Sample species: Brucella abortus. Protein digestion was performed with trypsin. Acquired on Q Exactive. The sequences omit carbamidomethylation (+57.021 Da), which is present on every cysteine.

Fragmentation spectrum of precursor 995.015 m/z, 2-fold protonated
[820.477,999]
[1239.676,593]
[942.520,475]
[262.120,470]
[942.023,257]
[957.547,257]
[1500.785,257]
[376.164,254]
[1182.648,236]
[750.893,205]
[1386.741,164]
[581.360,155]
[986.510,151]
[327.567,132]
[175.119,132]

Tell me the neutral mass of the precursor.
First m/z − 1.00728, then × 2: 1988.015 Da.

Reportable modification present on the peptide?
Negative.

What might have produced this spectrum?
NFNINFGPQHPAAHGVLR, 0.99

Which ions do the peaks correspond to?
y1 175.119, b2 262.120, b3 376.164, y5 581.360, y14(2+) 750.893, y8 820.477, y9 957.547, precursor-NH3(2+) 986.510, y11 1182.648, y12 1239.676, y13 1386.741, y14 1500.785

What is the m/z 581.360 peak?
At m/z 581.360 the ion is y5, which denotes the last 5 residues (HGVLR), charge 1+.